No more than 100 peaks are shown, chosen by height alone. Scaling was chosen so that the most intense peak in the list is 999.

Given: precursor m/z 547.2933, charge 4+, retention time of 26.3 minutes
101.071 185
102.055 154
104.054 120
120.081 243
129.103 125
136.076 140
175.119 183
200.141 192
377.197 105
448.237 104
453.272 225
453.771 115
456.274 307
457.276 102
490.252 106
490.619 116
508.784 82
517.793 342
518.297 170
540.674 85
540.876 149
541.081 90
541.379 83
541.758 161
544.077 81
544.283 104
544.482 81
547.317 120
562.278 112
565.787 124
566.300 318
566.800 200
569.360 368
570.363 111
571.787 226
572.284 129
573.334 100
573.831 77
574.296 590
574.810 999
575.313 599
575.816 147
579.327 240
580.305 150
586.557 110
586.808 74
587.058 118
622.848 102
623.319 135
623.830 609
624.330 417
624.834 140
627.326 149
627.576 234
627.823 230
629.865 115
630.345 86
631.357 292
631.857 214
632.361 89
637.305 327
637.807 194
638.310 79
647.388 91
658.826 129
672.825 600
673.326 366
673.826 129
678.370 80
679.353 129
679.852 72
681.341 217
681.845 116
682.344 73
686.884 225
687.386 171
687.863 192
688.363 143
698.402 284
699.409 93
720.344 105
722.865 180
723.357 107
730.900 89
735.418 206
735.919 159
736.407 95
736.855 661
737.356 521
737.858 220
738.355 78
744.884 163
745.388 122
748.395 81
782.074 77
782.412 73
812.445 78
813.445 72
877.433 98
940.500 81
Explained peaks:
y(1) +R: 175.119
y(3) +MA: 377.197
y(4) +A: 448.237
y(5) +N: 562.278
y(8) +PAF: 877.433
y(10)^2+ +NR: 574.296
y(11)^2+ +V: 623.830
y(12)^2+ +Q: 687.863
y(13)^2+ +N: 744.884
b(3) +RWL: 456.274
b(4) +L: 569.360
b(5) +E: 698.402
b(6) +N: 812.445
b(7) +Q: 940.500
b(14)^3+: 580.305
y(10)-NH3^2+: 565.787
y(12)-NH3^2+: 679.353
b(12)-NH3^2+: 730.900
Imm-Q: 101.071
Imm-E: 102.055
Imm-M: 104.054
Imm-F: 120.081
b(3) iso1: 457.276
b(4) iso1: 570.363
y(11)^2+ iso1: 624.330
y(11)^2+ iso2: 624.834
y(12)-NH3^2+ iso1: 679.852
y(12)^2+ iso1: 688.363
b(5) iso1: 699.409
y(13)^2+ iso1: 745.388
b(6) iso1: 813.445
Peptide: RWLLENQVNRPAFNAMAR
Est. probability: 99%
Other possibilities: none
PTMs: none | Bonds covered: 11 of 17 | Source protein: Ketol-acid reductoisomerase (NADP(+)) (ilvC, A0A8S0XBV1) | Location: 290-307 | Residues the ladder does not order: R1-L3, N9-R10, P11-F13, M16-A17

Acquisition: The sample derives from Acididesulfobacillus acetoxydans. Experimental condition: strain: DSM 29876; material: cells; medium: anoxic basal medium with glycerol and yeast extract; time: mid-exponential phase; treatment: sulfate as electron acceptor (20 mM sulfate). Cleavage enzyme: trypsin. Peptides were fragmented with HCD and the spectra were recorded on Orbitrap Exploris 480.